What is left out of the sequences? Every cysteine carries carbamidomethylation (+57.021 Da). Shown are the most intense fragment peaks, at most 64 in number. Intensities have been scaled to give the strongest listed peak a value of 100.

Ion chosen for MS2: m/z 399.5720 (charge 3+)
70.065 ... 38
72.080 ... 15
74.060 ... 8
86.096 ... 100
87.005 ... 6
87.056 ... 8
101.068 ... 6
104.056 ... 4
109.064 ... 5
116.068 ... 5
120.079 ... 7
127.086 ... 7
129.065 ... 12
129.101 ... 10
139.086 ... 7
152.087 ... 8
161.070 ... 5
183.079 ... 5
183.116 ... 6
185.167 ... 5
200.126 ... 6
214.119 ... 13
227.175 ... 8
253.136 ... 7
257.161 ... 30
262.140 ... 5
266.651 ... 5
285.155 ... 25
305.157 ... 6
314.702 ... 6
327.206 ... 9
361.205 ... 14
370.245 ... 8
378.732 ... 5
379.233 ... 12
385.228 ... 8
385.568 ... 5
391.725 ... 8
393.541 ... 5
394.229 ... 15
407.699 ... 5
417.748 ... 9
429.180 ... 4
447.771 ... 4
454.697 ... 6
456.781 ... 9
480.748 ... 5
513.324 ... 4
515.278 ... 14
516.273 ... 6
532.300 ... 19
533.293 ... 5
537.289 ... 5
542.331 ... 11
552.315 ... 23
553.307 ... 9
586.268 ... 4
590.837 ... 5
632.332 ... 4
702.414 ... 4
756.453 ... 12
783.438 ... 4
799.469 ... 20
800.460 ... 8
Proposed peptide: AGGVLPGIK[Carbamyl]VDK
ID confidence: highly likely, 90%
Chemical formula: C53H93N15O16 | Monoisotopic mass: 1195.6925 Da | Bonds covered: 9 of 11 | From protein: Fructose-bisphosphate aldolase (L484_013807, W9R450) | Position in protein: 95-106 | Observed mass: 1195.694 Da | Residues the ladder does not order: A1-G2, G3-V4
Explained peaks: immonium P (70.065) | immonium V (72.080) | y_1 2+ (74.060) | immonium L/I (86.096) | b_2 (129.065) | y_1-H2O (129.101) | internal-GGV (214.119) | a_4 (257.161) | y_2 (262.140) | b_4 (285.155) | y_3 (361.205) | y_7-NH3 2+ (391.725) | y_8-H2O 2+ (447.771) | y_8 2+ (456.781) | y_4-NH3 (515.278) | y_4 (532.300) | b_7 (552.315) | y_6 (702.414) | y_7 (799.469)

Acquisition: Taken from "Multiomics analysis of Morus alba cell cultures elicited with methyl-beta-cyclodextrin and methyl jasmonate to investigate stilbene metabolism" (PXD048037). The sample was obtained from Morus alba. Digestion enzyme: trypsin. Instrument and fragmentation method: 6550 iFunnel Q-TOF LC/MS, CID.